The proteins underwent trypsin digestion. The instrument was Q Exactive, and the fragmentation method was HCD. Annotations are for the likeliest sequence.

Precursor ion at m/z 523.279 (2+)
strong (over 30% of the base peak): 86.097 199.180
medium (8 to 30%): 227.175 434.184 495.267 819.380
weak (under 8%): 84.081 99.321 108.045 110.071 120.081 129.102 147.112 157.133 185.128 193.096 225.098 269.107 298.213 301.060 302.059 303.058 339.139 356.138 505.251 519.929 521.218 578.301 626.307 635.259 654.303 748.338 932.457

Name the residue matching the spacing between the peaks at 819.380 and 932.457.
That is a gap of 113.077, so it matches leucine or isoleucine (L/I) (residue mass 113.084).

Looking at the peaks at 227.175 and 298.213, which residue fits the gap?
A residue mass of 71.037, that of alanine (A), matches the observed gap of 71.038.

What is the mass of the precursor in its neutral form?
In daltons, 1044.543, from (m/z − 1.00728) × 2.

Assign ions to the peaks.
86.10 (L/I immonium); 110.07 (H immonium); 120.08 (F immonium); 157.13 (int IA-CO); 185.13 (int IA); 199.18 (a2+); 225.10 (int SH); 227.18 (b2+); 269.11 (int HM); 298.21 (b3+); 339.14 (int NSH); 356.14 (int SHM); 434.18 (y3+); 521.22 (y4+); 635.26 (y5+); 748.34 (y6+); 819.38 (y7+); 932.46 (y8+)

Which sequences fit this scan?
IIALNSHMF 99%

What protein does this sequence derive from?
rRNA 2'-O-methyltransferase fibrillarin (NOP1, P15646), residues 252 to 260.

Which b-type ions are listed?
b2 and b3.

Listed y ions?
y3, y4, y5, y6, y7 and y8.